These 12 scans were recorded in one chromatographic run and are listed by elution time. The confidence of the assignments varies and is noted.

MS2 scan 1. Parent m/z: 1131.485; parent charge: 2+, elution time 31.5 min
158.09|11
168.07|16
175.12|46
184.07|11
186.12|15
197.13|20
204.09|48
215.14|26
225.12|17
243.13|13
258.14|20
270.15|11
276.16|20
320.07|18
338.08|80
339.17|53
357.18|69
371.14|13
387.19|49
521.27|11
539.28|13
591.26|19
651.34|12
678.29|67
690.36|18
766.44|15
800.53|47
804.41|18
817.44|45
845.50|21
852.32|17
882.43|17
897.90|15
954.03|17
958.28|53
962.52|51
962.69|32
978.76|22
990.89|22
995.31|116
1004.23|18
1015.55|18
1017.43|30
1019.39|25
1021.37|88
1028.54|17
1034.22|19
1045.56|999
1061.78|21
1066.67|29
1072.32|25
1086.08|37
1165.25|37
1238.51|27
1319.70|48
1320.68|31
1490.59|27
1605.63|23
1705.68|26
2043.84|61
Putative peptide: ELNVTTNHDSQTN(deam)ESGEEEK
Confidence: 0.60
Runners-up: ELNVTTNHDSQ(deam)TNESGEEEK 0.30
Too few site-determining ions to place the modification firmly.
Taxon: Schistosoma mansoni; Neutral mass: 2260.955 Da
Matched peaks, taking the likeliest candidate:
- a2, 215.14
- b2-H2O, 225.12
- b2, 243.13
- y2-H2O, 258.14
- y2, 276.16
- b3-H2O, 339.17
- b3, 357.18
- y3-H2O, 387.19
- b5-H2O, 539.28
- y5, 591.26
- y6, 678.29
- y11, 1238.51
- y13, 1490.59
- y15, 1705.68

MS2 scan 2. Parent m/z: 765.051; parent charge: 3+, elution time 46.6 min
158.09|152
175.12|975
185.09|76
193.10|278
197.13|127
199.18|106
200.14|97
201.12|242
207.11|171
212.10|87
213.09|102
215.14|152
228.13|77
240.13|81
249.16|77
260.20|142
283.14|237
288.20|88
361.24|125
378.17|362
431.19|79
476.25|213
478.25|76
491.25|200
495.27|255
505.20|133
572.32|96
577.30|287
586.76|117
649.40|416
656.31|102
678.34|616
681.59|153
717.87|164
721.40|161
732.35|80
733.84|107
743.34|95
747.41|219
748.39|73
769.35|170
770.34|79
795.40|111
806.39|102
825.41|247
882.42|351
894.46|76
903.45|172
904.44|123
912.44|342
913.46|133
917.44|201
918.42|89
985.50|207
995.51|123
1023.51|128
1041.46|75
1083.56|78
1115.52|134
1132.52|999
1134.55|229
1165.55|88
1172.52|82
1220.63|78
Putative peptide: LKHEDTNLASSTIIC(cam)NPNHK picked at isotope +1
Confidence: 0.80
Runners-up: something unlisted 0.20
Neutral mass: 2292.131 Da (M+1 peak)
Matched peaks:
- b8++, 476.25
- y4, 495.27
- y6, 769.35
- y7, 882.42
- y8, 995.51

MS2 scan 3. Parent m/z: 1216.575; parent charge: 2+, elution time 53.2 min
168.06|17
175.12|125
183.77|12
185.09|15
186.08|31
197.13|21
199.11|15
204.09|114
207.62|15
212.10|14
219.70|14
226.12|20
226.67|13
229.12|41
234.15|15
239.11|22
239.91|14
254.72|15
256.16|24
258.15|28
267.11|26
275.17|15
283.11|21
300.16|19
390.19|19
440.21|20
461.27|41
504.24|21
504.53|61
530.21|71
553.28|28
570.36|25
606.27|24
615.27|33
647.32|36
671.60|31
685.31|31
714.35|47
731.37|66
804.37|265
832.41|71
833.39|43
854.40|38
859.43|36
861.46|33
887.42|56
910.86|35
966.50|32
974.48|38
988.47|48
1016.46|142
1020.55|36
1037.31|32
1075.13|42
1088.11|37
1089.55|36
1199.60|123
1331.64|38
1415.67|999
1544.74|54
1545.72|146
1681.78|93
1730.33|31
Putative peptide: GVVETTYHEPQTQETPTQTER picked at isotope +1
Confidence: 0.90
Elemental formula: C102H159N29O40; Backbone bonds with an ion: 7 of 20; Taxon: Schistosoma mansoni; Neutral mass: 2431.135 Da (M+1 peak)
Matched peaks:
- y1, 175.12
- internal TP, 199.11
- internal PQ, 226.12
- internal VE, 229.12
- internal HE-CO, 239.11
- b3, 256.16
- internal HE, 267.11
- internal TPT, 300.16
- internal PQTQET, 685.31
- y6-NH3, 714.35
- y6, 731.37
- y7, 832.41
- a8, 859.43
- b8, 887.42
- a9, 988.47
- b9, 1016.46
- y12, 1415.67
- y13, 1544.74
- y14, 1681.78

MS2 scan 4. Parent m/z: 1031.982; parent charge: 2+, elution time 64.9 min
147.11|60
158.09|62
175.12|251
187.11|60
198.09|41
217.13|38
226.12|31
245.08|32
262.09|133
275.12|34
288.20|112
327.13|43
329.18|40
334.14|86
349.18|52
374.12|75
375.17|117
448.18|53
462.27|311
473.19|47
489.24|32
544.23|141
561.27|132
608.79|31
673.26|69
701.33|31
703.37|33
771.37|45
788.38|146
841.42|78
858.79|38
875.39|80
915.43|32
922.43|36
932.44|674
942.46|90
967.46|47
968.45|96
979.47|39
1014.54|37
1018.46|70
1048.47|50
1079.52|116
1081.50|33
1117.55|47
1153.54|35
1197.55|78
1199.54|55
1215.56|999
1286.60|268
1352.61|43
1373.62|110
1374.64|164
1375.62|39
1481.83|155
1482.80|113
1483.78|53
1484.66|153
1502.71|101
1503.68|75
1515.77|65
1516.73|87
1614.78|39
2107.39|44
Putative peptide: SVM(ox)NLQSAPAN(deam)GSPNDLSSR picked at isotope +1
Confidence: 0.90
Elemental formula: C82H136N26O34S; Backbone bonds with an ion: 12 of 19; Taxon: Schistosoma mansoni; Neutral mass: 2061.949 Da (M+1 peak)
Matched peaks:
- y1-NH3, 158.09
- y1, 175.12
- b2, 187.11
- internal M(ox)N, 262.09
- internal LQS, 329.18
- b3, 334.14
- y3, 349.18
- internal M(ox)NL, 375.17
- b4, 448.18
- y4, 462.27
- b5, 561.27
- y7-NH3, 771.37
- y7, 788.38
- y9-NH3, 915.43
- y9, 932.44
- y12-H2O, 1197.55
- y12, 1215.56
- y13, 1286.60
- y14, 1373.62
- y15-NH3, 1484.66
- y16, 1614.78

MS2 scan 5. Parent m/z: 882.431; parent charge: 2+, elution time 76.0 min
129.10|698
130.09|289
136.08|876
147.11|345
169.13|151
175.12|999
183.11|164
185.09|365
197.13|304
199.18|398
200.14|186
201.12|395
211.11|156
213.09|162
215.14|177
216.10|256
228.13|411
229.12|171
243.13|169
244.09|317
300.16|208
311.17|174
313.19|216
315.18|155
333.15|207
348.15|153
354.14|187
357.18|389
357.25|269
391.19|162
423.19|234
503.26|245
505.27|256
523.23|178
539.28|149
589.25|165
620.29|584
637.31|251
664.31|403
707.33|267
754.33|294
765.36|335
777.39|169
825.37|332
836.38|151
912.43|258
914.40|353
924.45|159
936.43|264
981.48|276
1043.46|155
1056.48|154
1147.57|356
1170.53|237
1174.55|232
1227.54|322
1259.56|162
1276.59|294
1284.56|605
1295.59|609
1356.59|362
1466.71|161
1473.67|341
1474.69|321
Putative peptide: LNELNELTTNPSSSDK picked at isotope +2
Confidence: 0.80
Runners-up: LNELN(deam)ELTTNPSSSDK picked at isotope +1 0.05
The 1 Da shift has two readings: isotope or deamidation.
Neutral mass: 1762.847 Da (M+2 peak)
Matched peaks, taking the likeliest candidate:
- y1-H2O, 129.10
- y1-NH3, 130.09
- y1, 147.11
- a2, 200.14
- b2-NH3, 211.11
- b2, 228.13
- b3, 357.18
- y5, 523.23
- y6, 620.29
- y9, 936.43

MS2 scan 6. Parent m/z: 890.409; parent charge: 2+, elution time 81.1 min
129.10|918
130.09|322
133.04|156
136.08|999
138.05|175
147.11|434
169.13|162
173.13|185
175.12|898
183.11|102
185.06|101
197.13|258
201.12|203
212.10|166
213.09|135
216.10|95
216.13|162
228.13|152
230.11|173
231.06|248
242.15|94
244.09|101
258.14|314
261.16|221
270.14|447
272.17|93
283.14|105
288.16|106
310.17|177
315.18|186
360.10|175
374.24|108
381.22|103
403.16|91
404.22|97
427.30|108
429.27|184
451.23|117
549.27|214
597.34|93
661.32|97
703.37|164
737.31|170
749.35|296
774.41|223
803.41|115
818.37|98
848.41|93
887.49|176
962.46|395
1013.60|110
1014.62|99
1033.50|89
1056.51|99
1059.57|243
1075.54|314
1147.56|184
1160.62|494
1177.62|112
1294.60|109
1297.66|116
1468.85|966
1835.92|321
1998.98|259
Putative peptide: DDEESKLNVAEC(cam)LEK picked at isotope +1
Confidence: 0.99
Elemental formula: C72H119N19O31S; Backbone bonds with an ion: 7 of 14; Taxon: Schistosoma mansoni; Neutral mass: 1778.803 Da (M+1 peak)
Matched peaks:
- y1-H2O, 129.10
- y1-NH3, 130.09
- C(cam) immonium, 133.04
- y1, 147.11
- b2, 231.06
- y2-H2O, 258.14
- b3, 360.10
- y4, 549.27
- y6, 749.35
- y8, 962.46
- y9, 1075.54

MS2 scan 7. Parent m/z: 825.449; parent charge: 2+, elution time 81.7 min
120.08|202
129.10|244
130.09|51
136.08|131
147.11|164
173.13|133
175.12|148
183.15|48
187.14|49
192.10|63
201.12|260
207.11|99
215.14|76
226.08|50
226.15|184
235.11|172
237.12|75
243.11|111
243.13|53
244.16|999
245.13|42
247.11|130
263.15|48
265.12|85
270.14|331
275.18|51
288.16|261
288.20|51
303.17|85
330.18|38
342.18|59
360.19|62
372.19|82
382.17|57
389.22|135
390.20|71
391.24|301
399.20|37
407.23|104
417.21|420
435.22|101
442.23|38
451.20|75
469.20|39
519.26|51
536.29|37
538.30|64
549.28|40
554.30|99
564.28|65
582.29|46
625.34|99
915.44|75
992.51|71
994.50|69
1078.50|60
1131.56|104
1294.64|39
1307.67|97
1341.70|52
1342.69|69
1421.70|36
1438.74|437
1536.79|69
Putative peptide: IPPPIHQFSQTLDR picked at isotope +1
Confidence: 0.60
Runners-up: something unlisted 0.40
Neutral mass: 1648.883 Da (M+1 peak)
Matched peaks:
- F immonium, 120.08
- y1, 175.12
- a2, 183.15
- y8, 994.50
- y9, 1131.56
- y11, 1341.70
- y11 M+1, 1342.69
- y12, 1438.74

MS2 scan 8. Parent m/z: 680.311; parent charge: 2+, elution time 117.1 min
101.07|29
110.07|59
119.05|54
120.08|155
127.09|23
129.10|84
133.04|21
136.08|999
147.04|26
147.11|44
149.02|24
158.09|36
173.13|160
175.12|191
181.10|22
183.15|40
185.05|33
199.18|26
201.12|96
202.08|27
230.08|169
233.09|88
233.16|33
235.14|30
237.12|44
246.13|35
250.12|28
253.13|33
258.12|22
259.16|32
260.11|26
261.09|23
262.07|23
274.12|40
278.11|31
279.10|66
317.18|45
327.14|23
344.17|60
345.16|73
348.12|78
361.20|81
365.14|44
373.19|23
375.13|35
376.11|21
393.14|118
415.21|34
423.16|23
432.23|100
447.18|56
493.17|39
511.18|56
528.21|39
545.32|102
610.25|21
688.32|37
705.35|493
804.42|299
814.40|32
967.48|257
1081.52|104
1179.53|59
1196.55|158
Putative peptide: YN(deam)NYVC(cam)LAWR
Confidence: 0.98
Elemental formula: C62H86N16O17S; Backbone bonds with an ion: 9 of 9; Taxon: Schistosoma mansoni; Neutral mass: 1358.607 Da
Matched peaks:
- C(cam) immonium, 133.04
- Y immonium, 136.08
- y1-NH3, 158.09
- y1, 175.12
- internal N(deam)N-CO, 202.08
- internal N(deam)N, 230.08
- internal C(cam)L-CO, 246.13
- internal NY-CO, 250.12
- internal AW, 258.12
- internal VC(cam), 260.11
- b2-H2O, 261.09
- b2-NH3, 262.07
- internal C(cam)L, 274.12
- internal NY, 278.11
- b2, 279.10
- y2-NH3, 344.17
- internal C(cam)LA, 345.16
- y2, 361.20
- a3, 365.14
- internal VC(cam)L, 373.19
- b3-H2O, 375.13
- b3-NH3, 376.11
- b3, 393.14
- y3-NH3, 415.21
- y3, 432.23
- y4, 545.32
- y5-NH3, 688.32
- y5, 705.35
- y6, 804.42
- y7, 967.48
- y8, 1081.52
- y9-NH3, 1179.53
- y9, 1196.55

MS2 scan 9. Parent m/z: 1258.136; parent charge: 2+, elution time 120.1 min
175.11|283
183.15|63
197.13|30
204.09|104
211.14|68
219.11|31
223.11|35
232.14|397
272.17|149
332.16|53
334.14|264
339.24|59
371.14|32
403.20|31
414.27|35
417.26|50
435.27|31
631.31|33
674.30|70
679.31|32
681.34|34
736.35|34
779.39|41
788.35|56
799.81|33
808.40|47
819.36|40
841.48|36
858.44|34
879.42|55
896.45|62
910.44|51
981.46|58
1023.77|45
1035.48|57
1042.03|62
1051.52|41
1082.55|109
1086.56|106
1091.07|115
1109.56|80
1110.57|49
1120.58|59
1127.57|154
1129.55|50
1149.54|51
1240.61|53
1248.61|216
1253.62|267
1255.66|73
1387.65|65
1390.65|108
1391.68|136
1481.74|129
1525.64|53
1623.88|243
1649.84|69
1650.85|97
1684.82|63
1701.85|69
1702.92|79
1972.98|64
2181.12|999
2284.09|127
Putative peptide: FADVPIKWESVDVTPRPTEDGR picked at isotope +1
Confidence: 0.90
Elemental formula: C112H172N30O36; Backbone bonds with an ion: 6 of 21; Taxon: Schistosoma mansoni; Neutral mass: 2514.257 Da (M+1 peak)
Matched peaks:
- internal PI-CO, 183.15
- internal VP, 197.13
- internal PI, 211.14
- b2, 219.11
- y2, 232.14
- b3, 334.14
- internal PIK, 339.24
- y6, 674.30
- y8-NH3, 910.44
- y19-NH3++, 1082.55
- b9, 1086.56
- y19++, 1091.07
- y10-H2O, 1109.56
- y10-NH3, 1110.57
- y10, 1127.57
- precursor-H2O++, 1248.61
- b11-NH3, 1255.66
- y19, 2181.12

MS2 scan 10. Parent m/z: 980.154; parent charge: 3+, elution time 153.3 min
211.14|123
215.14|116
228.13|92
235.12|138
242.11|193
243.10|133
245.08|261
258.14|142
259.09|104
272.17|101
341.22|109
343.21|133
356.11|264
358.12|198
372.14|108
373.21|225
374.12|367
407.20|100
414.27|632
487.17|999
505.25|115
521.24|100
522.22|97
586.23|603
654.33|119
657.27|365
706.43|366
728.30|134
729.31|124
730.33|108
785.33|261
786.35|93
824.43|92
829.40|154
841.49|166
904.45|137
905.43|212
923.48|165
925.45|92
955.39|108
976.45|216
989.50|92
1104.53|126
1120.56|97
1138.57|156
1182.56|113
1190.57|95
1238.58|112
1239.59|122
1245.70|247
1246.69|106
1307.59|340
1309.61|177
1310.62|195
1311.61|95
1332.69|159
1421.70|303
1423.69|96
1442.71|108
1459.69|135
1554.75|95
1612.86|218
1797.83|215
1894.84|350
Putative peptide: AGKN(deam)GTPTTPAYNSTGSITTIEMMVPGLK
Confidence: 0.25
Runners-up: something unlisted 0.75
Neutral mass: 2937.440 Da
Matched peaks:
- y4, 414.27
- y16-NH3++, 824.43
- b9, 829.40
- y8, 904.45
- b26++, 1311.61

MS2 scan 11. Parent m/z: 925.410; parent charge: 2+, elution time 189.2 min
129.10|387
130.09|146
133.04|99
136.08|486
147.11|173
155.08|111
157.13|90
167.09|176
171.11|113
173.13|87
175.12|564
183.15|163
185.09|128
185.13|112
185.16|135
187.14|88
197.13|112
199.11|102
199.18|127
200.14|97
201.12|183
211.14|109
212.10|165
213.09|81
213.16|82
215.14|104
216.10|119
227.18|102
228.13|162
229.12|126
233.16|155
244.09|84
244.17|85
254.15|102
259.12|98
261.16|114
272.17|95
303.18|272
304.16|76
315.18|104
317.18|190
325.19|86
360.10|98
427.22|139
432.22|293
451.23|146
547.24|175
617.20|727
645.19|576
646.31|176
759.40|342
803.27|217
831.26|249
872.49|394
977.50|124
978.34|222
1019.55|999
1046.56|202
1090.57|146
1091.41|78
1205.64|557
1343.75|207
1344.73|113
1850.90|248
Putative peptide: C(pyrocam)FC(cam)GHWFLLVDEQR
Confidence: 0.70
Runners-up: something unlisted 0.30
Neutral mass: 1848.805 Da
Matched peaks:
- C(cam) immonium, 133.04
- y1, 175.12
- y2, 303.18
- y3, 432.22
- y4, 547.24
- a5, 617.20
- b5, 645.19
- y5, 646.31
- y6, 759.40
- b6, 831.26
- y7, 872.49
- b7, 978.34
- y8, 1019.55
- b8, 1091.41
- y9, 1205.64

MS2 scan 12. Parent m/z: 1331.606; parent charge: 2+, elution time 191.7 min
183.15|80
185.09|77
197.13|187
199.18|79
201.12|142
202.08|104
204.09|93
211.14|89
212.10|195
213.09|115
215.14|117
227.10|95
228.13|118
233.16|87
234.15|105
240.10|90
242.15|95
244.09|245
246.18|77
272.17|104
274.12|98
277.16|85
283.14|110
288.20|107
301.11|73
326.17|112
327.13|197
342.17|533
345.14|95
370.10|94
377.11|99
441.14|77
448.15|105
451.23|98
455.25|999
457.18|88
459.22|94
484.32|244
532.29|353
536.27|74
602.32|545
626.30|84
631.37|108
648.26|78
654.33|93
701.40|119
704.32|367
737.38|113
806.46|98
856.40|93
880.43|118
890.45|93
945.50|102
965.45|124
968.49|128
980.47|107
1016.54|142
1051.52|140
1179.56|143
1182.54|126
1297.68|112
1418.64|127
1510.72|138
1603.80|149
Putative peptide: M(ox)NDATTQDFLDDFLQEQVNSVSK picked at isotope +1
Confidence: 0.35
Runners-up: something unlisted 0.65
Neutral mass: 2661.197 Da (M+1 peak)
Matched peaks:
- y2, 234.15
- b3, 377.11
- b4, 448.15
- y8, 890.45
- y14-H2O, 1603.80

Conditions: The sample originates from Schistosoma mansoni. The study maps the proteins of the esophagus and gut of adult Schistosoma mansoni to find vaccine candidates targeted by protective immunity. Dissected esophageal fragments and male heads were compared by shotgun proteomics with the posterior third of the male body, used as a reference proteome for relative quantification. The sample: material: male head; time: adult, 45 days after mouse infection; sex: male. Enzymatic digestion was performed using trypsin.